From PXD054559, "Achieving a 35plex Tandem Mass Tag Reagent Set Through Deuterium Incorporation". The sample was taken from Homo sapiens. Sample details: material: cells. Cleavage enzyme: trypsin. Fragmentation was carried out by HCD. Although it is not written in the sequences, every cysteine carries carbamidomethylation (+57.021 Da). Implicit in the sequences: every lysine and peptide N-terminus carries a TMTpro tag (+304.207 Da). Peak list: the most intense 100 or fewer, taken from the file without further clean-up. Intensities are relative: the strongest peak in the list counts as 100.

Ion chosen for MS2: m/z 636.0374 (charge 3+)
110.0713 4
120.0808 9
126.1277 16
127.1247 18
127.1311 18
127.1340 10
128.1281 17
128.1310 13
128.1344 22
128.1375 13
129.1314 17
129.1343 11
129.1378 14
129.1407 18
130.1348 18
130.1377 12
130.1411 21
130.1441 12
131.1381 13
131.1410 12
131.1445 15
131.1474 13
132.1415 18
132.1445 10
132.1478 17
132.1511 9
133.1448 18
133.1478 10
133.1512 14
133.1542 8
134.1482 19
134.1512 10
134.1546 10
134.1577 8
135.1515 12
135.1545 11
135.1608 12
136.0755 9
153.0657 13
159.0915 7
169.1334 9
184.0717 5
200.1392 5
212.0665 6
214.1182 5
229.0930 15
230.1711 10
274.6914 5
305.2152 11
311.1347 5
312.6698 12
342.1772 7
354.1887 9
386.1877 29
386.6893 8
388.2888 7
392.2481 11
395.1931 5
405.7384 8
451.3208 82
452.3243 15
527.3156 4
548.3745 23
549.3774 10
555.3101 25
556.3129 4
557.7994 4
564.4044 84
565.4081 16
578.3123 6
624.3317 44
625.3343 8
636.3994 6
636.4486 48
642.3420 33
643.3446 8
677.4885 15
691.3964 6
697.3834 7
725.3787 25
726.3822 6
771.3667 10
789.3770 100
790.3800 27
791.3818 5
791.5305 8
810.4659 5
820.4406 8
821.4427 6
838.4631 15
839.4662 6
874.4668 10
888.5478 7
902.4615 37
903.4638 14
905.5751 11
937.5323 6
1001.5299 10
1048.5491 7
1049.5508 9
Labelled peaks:
y1 +K: 451.3208
y2 +L: 564.4044
y3 +L: 677.4885
y4 +N: 791.5305
y5 +N: 905.5751
b1 +S: 392.2481
b2 +Y: 555.3101
b3 +S: 642.3420
b4 +M[Oxidation]: 789.3770
b5 +I: 902.4615
b6 +V: 1001.5299
y5-NH3: 888.5478
b3-H2O: 624.3317
b4-CH4SO: 725.3787
b4-H2O: 771.3667
b5-CH4SO: 838.4631
b6-CH4SO: 937.5323
a2: 527.3156
a5: 874.4668
VN internal: 214.1182
NN internal: 229.0930
NNL internal: 342.1772
immonium Y: 136.0755
tag ion: 305.2152
tag reporter: 126.1277
tag reporter: 127.1247
tag reporter: 127.1311
tag reporter: 127.1340
tag reporter: 128.1281
tag reporter: 128.1310
tag reporter: 128.1344
tag reporter: 128.1375
tag reporter: 129.1314
tag reporter: 129.1343
tag reporter: 129.1378
tag reporter: 129.1407
tag reporter: 130.1348
tag reporter: 130.1377
tag reporter: 130.1411
tag reporter: 130.1441
tag reporter: 131.1381
tag reporter: 131.1410
tag reporter: 131.1445
tag reporter: 131.1474
tag reporter: 132.1415
tag reporter: 132.1445
tag reporter: 132.1478
tag reporter: 132.1511
tag reporter: 133.1448
tag reporter: 133.1478
tag reporter: 133.1512
tag reporter: 133.1542
tag reporter: 134.1482
tag reporter: 134.1512
tag reporter: 134.1546
tag reporter: 134.1577
tag reporter: 135.1515
tag reporter: 135.1545
tag reporter: 135.1608
y1 isotope: 452.3243
b2 isotope: 556.3129
y2 isotope: 565.4081
b3-H2O isotope: 625.3343
b3 isotope: 643.3446
b4-CH4SO isotope: 726.3822
b4 isotope: 790.3800
b4 2nd isotope: 791.3818
b5-CH4SO isotope: 839.4662
b5 isotope: 903.4638
Possible sequences: {"SYSM[Oxidation]IVNNLLK": "firm, 99%"}
PTMs: oxidation on M4 | Precursor mass error: +0.7 ppm | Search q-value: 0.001 | Precursor neutral mass: 1905.090 Da | Order not fixed by the main ion series: none